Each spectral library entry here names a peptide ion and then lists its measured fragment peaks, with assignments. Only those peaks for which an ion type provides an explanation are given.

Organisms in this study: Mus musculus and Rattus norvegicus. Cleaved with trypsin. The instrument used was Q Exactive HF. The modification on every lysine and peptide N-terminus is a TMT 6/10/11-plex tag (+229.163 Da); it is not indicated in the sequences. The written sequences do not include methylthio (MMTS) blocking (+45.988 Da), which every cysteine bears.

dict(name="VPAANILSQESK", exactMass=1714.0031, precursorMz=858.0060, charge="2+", peaks=[(141.101, 6, "internal-PA-CO"), (169.096, 10, "internal-PA"), (186.087, 3, "internal-AN"), (201.123, 2, "internal-LS"), (230.169, 100, "intact tag"), (240.133, 9, "internal-PAA"), (301.242, 32, "a1"), (329.237, 43, "b1"), (354.175, 8, "internal-PAAN"), (376.273, 6, "y1"), (463.306, 7, "y2"), (467.257, 3, "internal-PAANI"), (592.345, 2, "y3"), (682.407, 3, "b5"), (693.890, 2, "y11²⁺"), (694.392, 3, "y11²⁺ isotope"), (795.489, 2, "b6"), (807.436, 12, "y5"), (849.494, 7, "p-NH3²⁺"), (908.575, 3, "b7"), (920.522, 7, "y6"), (1218.677, 3, "y9"), (1386.773, 42, "y11")])
Estimated confidence: confident, 99%